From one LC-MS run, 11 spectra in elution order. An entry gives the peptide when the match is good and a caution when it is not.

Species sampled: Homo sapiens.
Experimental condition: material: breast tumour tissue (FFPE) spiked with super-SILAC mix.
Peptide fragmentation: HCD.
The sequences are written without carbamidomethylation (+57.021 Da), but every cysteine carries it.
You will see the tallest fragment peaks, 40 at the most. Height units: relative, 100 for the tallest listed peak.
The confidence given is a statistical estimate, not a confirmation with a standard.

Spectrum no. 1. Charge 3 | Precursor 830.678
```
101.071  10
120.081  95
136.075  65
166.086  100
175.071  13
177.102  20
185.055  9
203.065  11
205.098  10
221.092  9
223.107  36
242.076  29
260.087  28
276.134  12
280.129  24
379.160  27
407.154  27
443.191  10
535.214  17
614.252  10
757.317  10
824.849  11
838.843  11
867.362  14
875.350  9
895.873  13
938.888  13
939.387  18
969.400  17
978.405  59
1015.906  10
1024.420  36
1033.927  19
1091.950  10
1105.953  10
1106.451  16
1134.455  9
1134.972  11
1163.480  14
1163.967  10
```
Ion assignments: 166.09: y1 | 223.11: y2 | 280.13: y3 | 443.19: y4 | 614.25: y7 | 1106.45: y12 | 978.41: y21²⁺ | 203.07: b2 | 260.09: b3 | 407.15: b4 | 535.21: b5 | 938.89: b19²⁺ | 1024.42: b22²⁺ | 1105.95: b23²⁺ | 1134.46: b24²⁺ | 205.10: y2-H2O | 969.40: y21-H2O²⁺ | 1033.93: y22-NH3²⁺ | 185.06: b2-H2O | 242.08: b3-H2O | 1015.91: b22-NH3²⁺ | 175.07: a2 | 379.16: a4 | 221.09: int. GY | 276.13: int. FQ | 101.07: imm Q | 120.08: imm F | 136.08: imm Y | 939.39: b19²⁺+i
Call: DSGFQPGGYHGGHSSGGYQGGGYGGF, probable, 90%
Calculated mass: 2489.0057 Da
Order taken from the database: D1-S2, P6-S14, S15-Q19

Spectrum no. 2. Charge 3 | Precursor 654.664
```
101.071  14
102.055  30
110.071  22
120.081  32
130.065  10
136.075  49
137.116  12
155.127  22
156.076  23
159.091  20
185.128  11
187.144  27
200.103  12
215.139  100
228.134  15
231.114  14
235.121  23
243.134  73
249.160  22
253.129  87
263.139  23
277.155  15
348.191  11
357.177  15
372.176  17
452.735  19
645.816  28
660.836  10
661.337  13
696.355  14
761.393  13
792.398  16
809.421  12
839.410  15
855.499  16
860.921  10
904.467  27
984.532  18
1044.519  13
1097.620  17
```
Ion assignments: 156.08: y1 | 253.13: y2 | 1044.52: y10 | 660.84: y12²⁺ | 696.36: y13²⁺ | 243.13: b2 | 372.18: b3 | 235.12: y2-H2O | 215.14: a2 | 185.13: int. LA | 200.10: int. AQ | 249.16: int. YL-CO | 277.16: int. YL | 348.19: int. AYL | 101.07: imm Q | 102.06: imm E | 110.07: imm H | 136.08: imm Y | 661.34: y12²⁺+i
Call: LEEAQAYLAAGQHDLVPH, probable, 90%
Calculated mass: 1960.9643 Da
Order taken from the database: L1-E2, A4-Q5, Y7-L8, A9-V16

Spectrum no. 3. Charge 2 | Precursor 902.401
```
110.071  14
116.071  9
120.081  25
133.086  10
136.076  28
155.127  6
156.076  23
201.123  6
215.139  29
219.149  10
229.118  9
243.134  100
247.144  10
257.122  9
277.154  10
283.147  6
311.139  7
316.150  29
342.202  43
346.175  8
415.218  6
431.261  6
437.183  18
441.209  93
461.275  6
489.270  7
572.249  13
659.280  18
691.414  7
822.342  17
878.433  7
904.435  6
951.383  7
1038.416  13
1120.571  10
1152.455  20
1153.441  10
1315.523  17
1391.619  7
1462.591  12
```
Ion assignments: 156.08: y1 | 257.12: y2 | 441.21: y4 | 572.25: y5 | 659.28: y6 | 822.34: y7 | 951.38: y8 | 1038.42: y9 | 1152.46: y10 | 1315.52: y11 | 1462.59: y12 | 243.13: b2 | 342.20: b3 | 489.27: b4 | 215.14: a2 | 461.28: a4 | 201.12: int. EV-CO | 219.15: int. VF-CO | 229.12: int. EV | 247.14: int. VF | 311.14: int. FY | 110.07: imm H | 120.08: imm F | 136.08: imm Y
Call: LEVFYNSEYSMPSTH, confident, 99%
Calculated mass: 1802.7822 Da
Order taken from the database: L1-E2, P12-S13

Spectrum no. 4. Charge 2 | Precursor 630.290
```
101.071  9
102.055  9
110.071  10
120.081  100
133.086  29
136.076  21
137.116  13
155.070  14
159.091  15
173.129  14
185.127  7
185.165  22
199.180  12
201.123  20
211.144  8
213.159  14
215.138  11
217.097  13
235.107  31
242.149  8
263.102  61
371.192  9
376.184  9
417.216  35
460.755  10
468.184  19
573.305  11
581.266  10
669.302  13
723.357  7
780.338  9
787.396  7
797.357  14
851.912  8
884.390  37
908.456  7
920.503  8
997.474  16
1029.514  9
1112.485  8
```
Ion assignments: 417.22: y4 | 669.30: y6 | 797.36: y7 | 884.39: y8 | 997.47: y9 | 263.10: b2 | 376.18: b3 | 780.34: y7-NH3 | 235.11: a2 | 173.13: int. LS-CO | 201.12: int. LS | 211.14: int. PL | 468.18: int. SQN(+0.98)H | 101.07: imm Q | 110.07: imm H | 120.08: imm F
Call: FDLSQN(+0.98)HPLGM, confident, 98%
Calculated mass: 1258.5652 Da
Order taken from the database: F1-D2, N6-H7, P8-M11

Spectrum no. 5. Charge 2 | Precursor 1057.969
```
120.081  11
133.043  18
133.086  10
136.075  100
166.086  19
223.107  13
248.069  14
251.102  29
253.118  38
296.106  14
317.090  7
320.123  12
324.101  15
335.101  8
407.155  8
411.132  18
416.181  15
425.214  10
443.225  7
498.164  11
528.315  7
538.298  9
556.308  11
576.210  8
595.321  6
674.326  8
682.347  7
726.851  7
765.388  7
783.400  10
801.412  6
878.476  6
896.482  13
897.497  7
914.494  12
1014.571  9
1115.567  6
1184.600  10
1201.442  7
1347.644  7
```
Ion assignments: 166.09: y1 | 253.12: y2 | 416.18: y3 | 576.21: y4 | 1201.44: y11 | 443.23: b6 | 556.31: b7 | 801.41: b10 | 914.49: b11 | 1115.57: b14 | 425.21: b6-H2O | 538.30: b7-H2O | 595.32: b8-H2O | 682.35: b9-H2O | 783.40: b10-H2O | 896.48: b11-H2O | 1347.64: b16-H2O | 528.32: a7 | 223.11: int. SY-CO | 248.07: int. SC | 251.10: int. SY | 296.11: int. CY-CO | 317.09: int. SSC-H2O | 324.10: int. CY | 335.10: int. SSC | 411.13: int. SCY | 498.16: int. YSSC | 120.08: imm F | 133.04: imm C(cam) | 136.08: imm Y
Call: LGSAGGLGSTLGGSSYSSCYSF, probable, 90%
Calculated mass: 2113.9262 Da
Order taken from the database: L1-G6, G8-T10, G12-S14, S15-S18

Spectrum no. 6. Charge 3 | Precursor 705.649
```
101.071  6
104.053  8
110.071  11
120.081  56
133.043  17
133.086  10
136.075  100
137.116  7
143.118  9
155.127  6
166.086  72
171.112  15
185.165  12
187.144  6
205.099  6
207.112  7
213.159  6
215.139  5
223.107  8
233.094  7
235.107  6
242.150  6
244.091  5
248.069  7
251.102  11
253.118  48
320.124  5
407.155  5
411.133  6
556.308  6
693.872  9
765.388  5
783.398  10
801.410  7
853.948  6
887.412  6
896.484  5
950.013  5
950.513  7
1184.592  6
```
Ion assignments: 166.09: y1 | 253.12: y2 | 171.11: b2 | 556.31: b7 | 801.41: b10 | 235.11: y2-H2O | 783.40: b10-H2O | 896.48: b11-H2O | 1184.59: b15-H2O | 143.12: a2 | 187.14: int. TL-CO | 215.14: int. TL | 223.11: int. SY-CO | 233.09: int. SY-H2O | 248.07: int. SC | 251.10: int. SY | 411.13: int. SCY | 120.08: imm F | 133.04: imm C(cam) | 136.08: imm Y
Call: LGSAGGLGSTLGGSSYSSCYSF, possible, 60%; alternatively anything else, possible, 40%

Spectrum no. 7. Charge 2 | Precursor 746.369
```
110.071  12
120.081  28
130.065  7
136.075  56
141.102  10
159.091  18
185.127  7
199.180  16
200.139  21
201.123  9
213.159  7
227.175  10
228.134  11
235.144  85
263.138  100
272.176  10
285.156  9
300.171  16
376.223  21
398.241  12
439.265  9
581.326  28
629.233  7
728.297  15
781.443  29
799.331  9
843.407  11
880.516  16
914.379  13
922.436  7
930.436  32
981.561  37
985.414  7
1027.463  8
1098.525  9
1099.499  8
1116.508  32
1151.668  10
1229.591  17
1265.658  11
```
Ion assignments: 439.27: y4 | 843.41: y8 | 930.44: y9 | 1116.51: y10 | 1229.59: y11 | 263.14: b2 | 376.22: b3 | 185.13: y2-H2O | 235.14: a2 | 213.16: int. VI | 272.18: int. IW-CO | 300.17: int. IW | 110.07: imm H | 136.08: imm Y | 159.09: imm W
Call: YVIWSADMSHVAL, probable, 90%
Calculated mass: 1490.7228 Da
Order taken from the database: Y1-V2, A6-S9, H10-L13

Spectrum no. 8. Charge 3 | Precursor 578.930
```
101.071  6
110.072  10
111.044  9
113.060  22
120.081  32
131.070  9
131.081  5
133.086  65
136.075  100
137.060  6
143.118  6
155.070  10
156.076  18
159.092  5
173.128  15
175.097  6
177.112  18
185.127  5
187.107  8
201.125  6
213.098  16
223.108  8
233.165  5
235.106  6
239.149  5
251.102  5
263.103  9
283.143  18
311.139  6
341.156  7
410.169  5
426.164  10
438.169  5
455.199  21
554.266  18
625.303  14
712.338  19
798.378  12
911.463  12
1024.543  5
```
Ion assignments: 156.08: y1 | 213.10: y2 | 341.16: y3 | 455.20: y4 | 554.27: y5 | 625.30: y6 | 712.34: y7 | 311.14: b2 | 426.16: b3 | 438.17: y4-NH3 | 283.14: a2 | 173.13: int. LS-CO | 201.13: int. LS | 223.11: int. SY-CO | 235.11: int. FD-CO | 251.10: int. SY | 263.10: int. FD | 410.17: int. FDF | 101.07: imm Q | 110.07: imm H | 120.08: imm F | 136.08: imm Y
Call: YFDFLSSYSAVNQGH, confident, 99%
Calculated mass: 1733.7686 Da
Order taken from the database: Y1-F2, F4-Y8

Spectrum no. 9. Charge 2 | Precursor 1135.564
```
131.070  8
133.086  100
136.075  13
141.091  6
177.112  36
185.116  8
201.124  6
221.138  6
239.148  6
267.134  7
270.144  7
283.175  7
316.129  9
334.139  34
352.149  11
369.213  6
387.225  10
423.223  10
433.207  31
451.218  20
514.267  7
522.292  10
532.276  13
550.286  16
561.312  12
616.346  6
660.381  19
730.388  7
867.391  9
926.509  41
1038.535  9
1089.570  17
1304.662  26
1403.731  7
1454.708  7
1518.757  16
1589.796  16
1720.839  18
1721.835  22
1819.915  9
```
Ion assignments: 267.13: y2 | 616.35: y5 | 730.39: y6 | 926.51: y8 | 1089.57: y9 | 1304.66: y11 | 1403.73: y12 | 1518.76: y13 | 1589.80: y14 | 1720.84: y15 | 1819.92: y16 | 352.15: b3 | 451.22: b4 | 550.29: b5 | 867.39: b8 | 334.14: b3-H2O | 433.21: b4-H2O | 532.28: b5-H2O | 423.22: a4 | 522.29: a5 | 201.12: int. TV | 387.23: int. STVV | 561.31: int. PVNHL | 660.38: int. PVNHLV | 136.08: imm Y | 1721.84: y15+i
Call: YSTVVMADVSQYPVNHLVTF, confident, 99%
Calculated mass: 2269.1089 Da
Order taken from the database: Y1-T3, S10-Q11, P13-V14, H16-V18, T19-F20

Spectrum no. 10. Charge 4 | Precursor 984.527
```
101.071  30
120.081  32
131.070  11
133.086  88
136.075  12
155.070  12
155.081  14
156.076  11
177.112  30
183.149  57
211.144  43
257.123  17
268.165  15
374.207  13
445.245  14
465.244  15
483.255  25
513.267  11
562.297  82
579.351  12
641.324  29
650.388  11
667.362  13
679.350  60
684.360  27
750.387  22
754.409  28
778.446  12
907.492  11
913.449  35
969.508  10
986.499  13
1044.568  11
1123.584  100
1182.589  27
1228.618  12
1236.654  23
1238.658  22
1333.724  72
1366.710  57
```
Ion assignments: 156.08: y1 | 679.35: y6 | 750.39: y7 | 913.45: y8 | 1123.58: y10 | 562.30: y10²⁺ | 1333.72: y12 | 667.36: y12²⁺ | 579.35: b6 | 650.39: b7 | 778.45: b8 | 1238.66: b12 | 1366.71: b13 | 155.08: int. PG | 183.15: int. IP-CO | 211.14: int. IP | 257.12: int. QQ | 268.17: int. PGL | 374.21: int. PIY | 445.25: int. PIYA | 483.26: int. PGLSQ | 513.27: int. PTSVQ | 641.32: int. PTSVQQ | 101.07: imm Q | 120.08: imm F | 136.08: imm Y
Call: LAPPSLAQQQGFQPGLSQPTSVQQIPIPIYAPLQGQH, probable, 90%
Calculated mass: 3934.0741 Da
Order taken from the database: L1-L6, Q9-F12, P14-I25, P26-I27, P28-I29, P32-Q36

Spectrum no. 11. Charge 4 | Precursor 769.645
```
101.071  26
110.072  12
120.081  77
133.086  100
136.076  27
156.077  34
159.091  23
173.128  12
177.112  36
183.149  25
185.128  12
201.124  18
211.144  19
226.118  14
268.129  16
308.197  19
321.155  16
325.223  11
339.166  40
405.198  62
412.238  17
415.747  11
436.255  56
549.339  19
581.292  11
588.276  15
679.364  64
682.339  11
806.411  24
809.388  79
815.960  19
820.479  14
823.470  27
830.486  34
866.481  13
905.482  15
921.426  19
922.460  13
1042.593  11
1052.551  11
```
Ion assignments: 156.08: y1 | 809.39: y7 | 405.20: y7²⁺ | 922.46: y8 | 679.36: y12²⁺ | 201.12: b2 | 806.41: b8 | 921.43: b9 | 173.13: a2 | 308.20: int. PLP | 436.26: int. QPLP | 549.34: int. PPLQI | 588.28: int. PFGTGQ | 101.07: imm Q | 110.07: imm H | 120.08: imm F
Call: LSSSFGNLDPFGTGQPLPPLQIPQQTAQH, probable, 90%
Calculated mass: 3074.5461 Da
Order taken from the database: L1-S2, S3-L8, P10-L17, P18-Q21, P23-Q28